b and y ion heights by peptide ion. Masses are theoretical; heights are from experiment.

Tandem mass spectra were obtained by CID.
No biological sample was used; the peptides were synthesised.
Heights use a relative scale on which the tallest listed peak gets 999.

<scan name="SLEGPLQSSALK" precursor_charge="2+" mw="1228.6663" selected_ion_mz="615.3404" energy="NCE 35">
<Mz>201.123 260.197 330.166 331.234 373.724 387.187 418.266 422.250 450.761 484.240 505.298 515.282 571.824 597.324 633.357 725.383 746.441 812.415 843.493 899.447 900.515 970.484 1029.557 1083.568</Mz>
<I>165 47 141 59 24 94 94 94 82 82 376 999 200 787 141 106 35 47 423 35 858 47 400 129</I>
<ann>"b2" "y2" "b3" "y3" "y7^2" "b4" "y4" "y8^2" "y9^2" "b5" "y5" "y10^2" "y11^2" "b6" "y6" "b7" "y7" "b8" "y8" "b9" "y9" "b10" "y10" "b11"</ann>
</scan>

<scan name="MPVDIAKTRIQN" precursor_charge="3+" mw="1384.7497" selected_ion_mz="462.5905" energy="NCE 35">
<Mz>472.288 530.305 579.336 627.317 627.862 631.352</Mz>
<I>20 30 50 60 999 10</I>
<ann>"y8^2" "y4" "y10^2" "b6" "y11^2" "y5"</ann>
</scan>

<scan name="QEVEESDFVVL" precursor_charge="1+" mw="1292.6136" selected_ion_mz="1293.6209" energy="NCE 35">
<Mz>486.219 615.262 702.294 808.409 817.321 964.389 1063.458 1162.526</Mz>
<I>20 20 40 10 130 220 999 989</I>
<ann>"b4" "b5" "b6" "y7" "b7" "b8" "b9" "b10"</ann>
</scan>

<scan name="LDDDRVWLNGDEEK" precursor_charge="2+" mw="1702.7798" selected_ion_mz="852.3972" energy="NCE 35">
<Mz>276.155 344.145 405.198 459.172 520.225 545.264 577.246 592.788 615.273 623.315 650.302 680.828 691.289 714.342 738.342 779.344 795.855 804.373 900.421 990.453 1013.505 1089.521 1127.548 1184.569 1245.622 1299.596 1360.649 1428.639 1557.682</Mz>
<I>70 10 110 20 70 30 190 130 120 460 60 819 220 170 999 90 100 230 260 160 340 100 260 60 20 340 50 280 190</I>
<ann>"y2" "b3" "y3" "b4" "y4" "y9^2" "y5" "b10^2" "b5" "y10^2" "b11^2" "y11^2" "y6" "b6" "y12^2" "b13^2" "y13^2" "y7" "b7" "y8" "b8" "y9" "b9" "b10" "y10" "b11" "y11" "b12" "b13"</ann>
</scan>

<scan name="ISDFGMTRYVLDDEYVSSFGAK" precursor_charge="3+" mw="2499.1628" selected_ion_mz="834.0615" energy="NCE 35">
<Mz>275.171 298.656 316.150 348.190 422.240 429.721 454.718 463.219 494.243 509.272 520.240 536.250 551.756 585.784 596.304 609.270 642.326 651.281 665.812 695.372 699.840 715.346 752.328 757.353 796.878 821.875 858.436 874.928 903.406 908.429 925.452 952.940 987.478 990.972 996.456 1019.483 1039.972 1071.493 1093.017 1102.505 1113.507 1142.017 1150.531 1170.561 1177.536 1194.047 1217.532 1283.645 1330.616 1398.672 1429.685 1513.699 1642.742</Mz>
<I>40 20 50 20 100 20 60 50 30 320 90 110 40 400 999 60 300 90 200 909 330 100 100 400 250 360 889 70 819 150 300 799 420 230 310 659 120 170 350 330 180 170 699 390 260 200 430 80 390 40 20 30 30</I>
<ann>"y3" "y6^2" "b3" "y7^2" "y4" "y8^2" "b8^2" "b4" "y9^2" "y5" "b5" "b9^2" "y10^2" "b10^2" "y6" "y11^2" "b11^2" "b6" "y12^2" "y7" "b12^2" "y13^2" "b7" "b13^2" "y14^2" "b14^2" "y8" "y15^2" "b15^2" "b8" "y16^2" "b16^2" "y9" "y17^2" "b17^2" "y18^2" "b18^2" "b9" "y19^2" "y10" "b19^2" "b20^2" "y20^2" "b10" "b21^2" "y21^2" "y11" "b11" "y12" "b12" "y13" "b13" "b14"</ann>
</scan>

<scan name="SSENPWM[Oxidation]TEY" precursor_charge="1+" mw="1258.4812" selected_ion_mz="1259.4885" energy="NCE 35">
<Mz>515.210 559.207 701.289 745.286 842.339 848.324 949.372 956.382 1078.415 1085.424</Mz>
<I>20 40 120 30 999 480 310 250 869 40</I>
<ann>"b5" "y4" "b6" "y5" "y6" "b7" "b8" "y7" "b9" "y8"</ann>
</scan>

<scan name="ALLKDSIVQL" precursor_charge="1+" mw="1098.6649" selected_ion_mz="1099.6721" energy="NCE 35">
<Mz>426.307 541.334 628.366 741.451 802.467 840.519 915.551 968.578</Mz>
<I>70 240 120 659 170 999 160 959</I>
<ann>"b4" "b5" "b6" "b7" "y7" "b8" "y8" "b9"</ann>
</scan>

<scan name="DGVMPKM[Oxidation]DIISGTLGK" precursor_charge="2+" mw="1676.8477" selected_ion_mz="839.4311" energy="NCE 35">
<Mz>272.124 317.218 403.165 418.266 475.287 525.779 558.775 562.320 589.826 602.291 628.312 630.802 638.352 675.404 681.326 703.873 737.868 753.407 766.378 775.348 781.918 788.488 890.375 903.515 1003.459 1050.550 1116.543 1178.645 1203.575 1260.596 1275.698 1361.644 1406.738 1474.728 1531.750</Mz>
<I>80 30 40 20 40 10 20 140 50 20 20 20 819 70 30 400 10 50 30 80 999 110 50 50 30 100 60 40 30 10 360 30 30 30 20</I>
<ann>"b3" "y3" "b4" "y4" "y5" "y10^2" "b10^2" "y6" "y11^2" "b11^2" "b6" "b12^2" "y12^2" "y7" "b13^2" "y13^2" "b14^2" "y14^2" "b15^2" "b7" "y15^2" "y8" "b8" "y9" "b9" "y10" "b10" "y11" "b11" "b12" "y12" "b13" "y13" "b14" "b15"</ann>
</scan>

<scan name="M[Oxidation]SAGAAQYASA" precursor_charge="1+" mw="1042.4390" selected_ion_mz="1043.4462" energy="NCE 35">
<Mz>363.133 434.170 505.208 539.246 610.283 633.266 681.320 738.342 796.329 809.379 867.367 896.411 954.399</Mz>
<I>40 60 100 120 90 290 20 180 699 210 999 20 749</I>
<ann>"b4" "b5" "b6" "y5" "y6" "b7" "y7" "y8" "b8" "y9" "b9" "y10" "b10"</ann>
</scan>

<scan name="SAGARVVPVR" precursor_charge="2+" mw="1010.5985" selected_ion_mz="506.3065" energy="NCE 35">
<Mz>159.076 175.119 216.098 274.187 287.135 321.190 363.243 369.716 371.240 398.761 419.251 427.272 443.236 462.791 470.309 542.305 569.377 641.373 738.426 837.494</Mz>
<I>40 569 50 10 50 20 30 180 500 50 150 70 160 30 330 60 440 759 20 999</I>
<ann>"b2" "y1" "b3" "y2" "b4" "b7^2" "y6^2" "b8^2" "y3" "y7^2" "b9^2" "y8^2" "b5" "y9^2" "y4" "b6" "y5" "b7" "b8" "b9"</ann>
</scan>

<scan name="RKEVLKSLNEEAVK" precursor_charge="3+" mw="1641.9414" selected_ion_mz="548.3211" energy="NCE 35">
<Mz>207.627 246.181 257.161 285.203 288.155 313.703 317.218 345.177 377.750 401.719 414.246 421.266 445.235 446.261 477.808 509.282 513.314 534.830 565.824 575.304 599.351 615.359 626.398 663.872 679.880 689.346 699.391 743.927 748.925 754.493 802.430 841.525 889.463 954.609 1017.557 1197.695</Mz>
<I>13 67 27 67 13 53 133 27 972 53 146 146 67 173 253 480 333 226 53 133 226 160 999 293 93 506 466 80 799 306 373 40 799 40 80 13</I>
<ann>"b3^2" "y2" "b4^2" "b2" "y5^2" "b5^2" "y3" "y6^2" "b6^2" "y7^2" "b3" "b7^2" "y8^2" "y4" "b8^2" "y9^2" "b4" "b9^2" "y10^2" "y5" "b10^2" "y11^2" "b5" "b11^2" "y12^2" "y6" "b12^2" "y13^2" "b13^2" "b6" "y7" "b7" "y8" "b8" "y9" "b10"</ann>
</scan>